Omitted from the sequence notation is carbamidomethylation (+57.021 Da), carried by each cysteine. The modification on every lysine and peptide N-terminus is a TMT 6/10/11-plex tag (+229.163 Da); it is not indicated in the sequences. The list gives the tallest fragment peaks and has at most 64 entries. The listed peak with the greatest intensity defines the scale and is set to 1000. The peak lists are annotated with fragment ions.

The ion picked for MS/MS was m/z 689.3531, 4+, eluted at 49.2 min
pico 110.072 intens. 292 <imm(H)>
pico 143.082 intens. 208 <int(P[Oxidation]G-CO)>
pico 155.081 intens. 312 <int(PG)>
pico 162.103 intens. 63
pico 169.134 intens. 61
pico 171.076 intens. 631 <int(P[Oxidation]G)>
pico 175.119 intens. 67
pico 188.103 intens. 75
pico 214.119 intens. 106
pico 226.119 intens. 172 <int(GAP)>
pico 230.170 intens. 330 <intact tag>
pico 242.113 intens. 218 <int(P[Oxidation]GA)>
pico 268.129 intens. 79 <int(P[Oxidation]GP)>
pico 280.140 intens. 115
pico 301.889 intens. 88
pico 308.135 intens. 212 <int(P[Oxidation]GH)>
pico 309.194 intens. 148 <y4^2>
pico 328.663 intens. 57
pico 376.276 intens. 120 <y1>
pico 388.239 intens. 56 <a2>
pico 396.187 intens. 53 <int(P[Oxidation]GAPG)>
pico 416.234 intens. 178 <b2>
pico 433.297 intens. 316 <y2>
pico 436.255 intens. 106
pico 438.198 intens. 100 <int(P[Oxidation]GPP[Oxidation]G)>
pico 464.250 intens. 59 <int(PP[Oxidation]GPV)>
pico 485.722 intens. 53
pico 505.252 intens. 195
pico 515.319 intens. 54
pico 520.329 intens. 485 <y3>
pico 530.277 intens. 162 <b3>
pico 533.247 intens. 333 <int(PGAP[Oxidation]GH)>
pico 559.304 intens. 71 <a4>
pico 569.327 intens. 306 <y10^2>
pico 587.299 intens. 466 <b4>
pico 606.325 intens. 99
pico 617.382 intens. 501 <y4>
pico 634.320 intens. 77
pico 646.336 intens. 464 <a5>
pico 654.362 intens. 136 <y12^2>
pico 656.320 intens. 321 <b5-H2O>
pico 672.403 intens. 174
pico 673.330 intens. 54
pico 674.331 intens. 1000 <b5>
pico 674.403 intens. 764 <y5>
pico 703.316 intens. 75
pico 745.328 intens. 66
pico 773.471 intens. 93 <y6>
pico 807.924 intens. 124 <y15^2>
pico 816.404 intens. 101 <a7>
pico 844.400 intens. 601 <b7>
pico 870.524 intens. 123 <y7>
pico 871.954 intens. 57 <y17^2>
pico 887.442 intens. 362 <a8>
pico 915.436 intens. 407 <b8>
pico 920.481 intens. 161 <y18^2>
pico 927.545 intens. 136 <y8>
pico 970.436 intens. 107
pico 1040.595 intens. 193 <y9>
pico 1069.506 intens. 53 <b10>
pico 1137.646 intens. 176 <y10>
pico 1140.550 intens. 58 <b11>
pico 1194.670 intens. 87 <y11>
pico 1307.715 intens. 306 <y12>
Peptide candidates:
1) GENGSP[Oxidation]GAPGAP[Oxidation]GHP[Oxidation]GPP[Oxidation]GPVGPSGK, 75%
2) something else, 25%
Measured neutral mass: 2753.383 Da

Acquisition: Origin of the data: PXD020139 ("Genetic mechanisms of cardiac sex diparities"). The sample derives from Mus musculus. Hearts lysed with or without subcellular fractionation, reduced (TCEP), alkylated (CAM), methanol/chloroform precipitated, trypsin digested, TMT 10-plex labelled (adult) or label-free (e9.5), StageTip or high-pH reversed-phase fractionated into 10 fractions, LC-MS/MS on Q Exactive HF. Conditions of this sample: material: heart; mixed conditions: sexes and strains or genotypes in one TMT set; fraction: 3. Digestion protease: trypsin. Acquisition: HCD on Q Exactive HF.